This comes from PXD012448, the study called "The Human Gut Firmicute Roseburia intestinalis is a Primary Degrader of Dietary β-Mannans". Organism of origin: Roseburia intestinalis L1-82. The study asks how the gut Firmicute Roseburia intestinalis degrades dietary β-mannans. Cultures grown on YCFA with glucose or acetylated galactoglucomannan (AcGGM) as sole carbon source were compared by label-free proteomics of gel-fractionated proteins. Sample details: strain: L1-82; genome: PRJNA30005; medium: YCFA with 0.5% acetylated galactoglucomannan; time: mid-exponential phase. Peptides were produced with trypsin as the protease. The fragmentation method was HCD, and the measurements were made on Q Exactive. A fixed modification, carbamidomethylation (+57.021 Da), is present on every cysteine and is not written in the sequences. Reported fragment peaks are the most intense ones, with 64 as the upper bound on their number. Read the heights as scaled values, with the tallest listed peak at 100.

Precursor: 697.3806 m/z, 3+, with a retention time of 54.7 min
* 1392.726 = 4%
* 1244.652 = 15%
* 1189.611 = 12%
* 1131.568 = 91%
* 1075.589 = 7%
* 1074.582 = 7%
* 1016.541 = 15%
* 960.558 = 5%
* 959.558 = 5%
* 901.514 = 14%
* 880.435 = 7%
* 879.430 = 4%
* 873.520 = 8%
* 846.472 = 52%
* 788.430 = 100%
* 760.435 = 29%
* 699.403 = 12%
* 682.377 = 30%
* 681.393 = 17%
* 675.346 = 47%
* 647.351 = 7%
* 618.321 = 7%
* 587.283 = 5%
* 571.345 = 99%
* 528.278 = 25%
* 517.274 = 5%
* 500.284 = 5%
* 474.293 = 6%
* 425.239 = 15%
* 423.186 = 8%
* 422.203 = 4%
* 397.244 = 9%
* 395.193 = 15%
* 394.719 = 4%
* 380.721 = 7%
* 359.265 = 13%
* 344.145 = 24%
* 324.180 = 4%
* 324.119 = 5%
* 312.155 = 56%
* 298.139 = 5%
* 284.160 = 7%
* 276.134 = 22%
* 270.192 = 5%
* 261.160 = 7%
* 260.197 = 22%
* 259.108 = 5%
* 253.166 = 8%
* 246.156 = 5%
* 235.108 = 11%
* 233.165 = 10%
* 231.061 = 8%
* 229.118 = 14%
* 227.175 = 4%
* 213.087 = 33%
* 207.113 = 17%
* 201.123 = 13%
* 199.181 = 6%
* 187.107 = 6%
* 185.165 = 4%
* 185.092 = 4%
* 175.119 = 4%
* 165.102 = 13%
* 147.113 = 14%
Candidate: LREEFLIDDLFQPDVIK
Confidence: 0.99
Mods: none; Elemental formula: C97H152N22O29; Theoretical neutral mass: 2089.1096 Da; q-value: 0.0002; Precursor neutral mass: 2089.120 Da; Residues whose order the peaks leave open: L1-R2
Matched peaks: y(1) 147.113 | internal-PD-CO 185.092 | internal-LI-CO 199.181 | internal-ID-CO 201.123 | internal-PD 213.087 | internal-LI 227.175 | internal-ID 229.118 | internal-DD 231.061 | internal-FL-CO 233.165 | b(2)-NH3 253.166 | y(2) 260.197 | internal-FL 261.160 | b(2) 270.192 | internal-FQ 276.134 | internal-PDV 312.155 | internal-IDD 344.145 | y(3) 359.265 | b(6) 2+ 394.719 | internal-PDVI 425.239 | y(4) 474.293 | a(4) 500.284 | b(4) 528.278 | y(5) 571.345 | a(5) 647.351 | b(5) 675.346 | y(6)-H2O 681.393 | y(6)-NH3 682.377 | y(6) 699.403 | a(6) 760.435 | b(6) 788.430 | y(7) 846.472 | a(7) 873.520 | b(7) 901.514 | y(8) 959.558 | y(8) isotope 960.558 | b(8) 1016.541 | y(9) 1074.582 | y(9) isotope 1075.589 | b(9) 1131.568 | y(10) 1189.611 | b(10) 1244.652